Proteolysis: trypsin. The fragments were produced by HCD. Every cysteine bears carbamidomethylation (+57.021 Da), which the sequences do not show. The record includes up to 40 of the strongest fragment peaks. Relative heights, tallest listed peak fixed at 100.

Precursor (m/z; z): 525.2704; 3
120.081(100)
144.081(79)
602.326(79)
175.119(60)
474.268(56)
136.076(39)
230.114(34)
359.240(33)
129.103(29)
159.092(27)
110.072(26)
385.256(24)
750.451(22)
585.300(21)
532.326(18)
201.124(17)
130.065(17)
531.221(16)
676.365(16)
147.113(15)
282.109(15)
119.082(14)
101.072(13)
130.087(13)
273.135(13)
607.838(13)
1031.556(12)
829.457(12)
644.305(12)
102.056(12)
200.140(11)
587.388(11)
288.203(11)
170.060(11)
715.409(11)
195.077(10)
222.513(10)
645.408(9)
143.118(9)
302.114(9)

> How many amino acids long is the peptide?
Length: 13 residues.

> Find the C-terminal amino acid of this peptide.
Arginine, i.e. R.

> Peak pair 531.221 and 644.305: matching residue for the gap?
The spacing comes out at 113.084. That corresponds to leucine or isoleucine (L/I), residue mass 113.084.

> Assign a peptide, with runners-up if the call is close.
- TQWDLTNIQDAIR	99%

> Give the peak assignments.
| m/z | ion |
|---|---|
| 101.072 | imm. Q |
| 159.092 | imm. W |
| 175.119 | y1+ |
| 230.114 | b2+ |
| 288.203 | y2+ |
| 359.240 | y3+ |
| 474.268 | y4+ |
| 531.221 | b4+ |
| 585.300 | y5-NH3+ |
| 602.326 | y5+ |
| 644.305 | b5+ |
| 715.409 | y6+ |
| 829.457 | y7+ |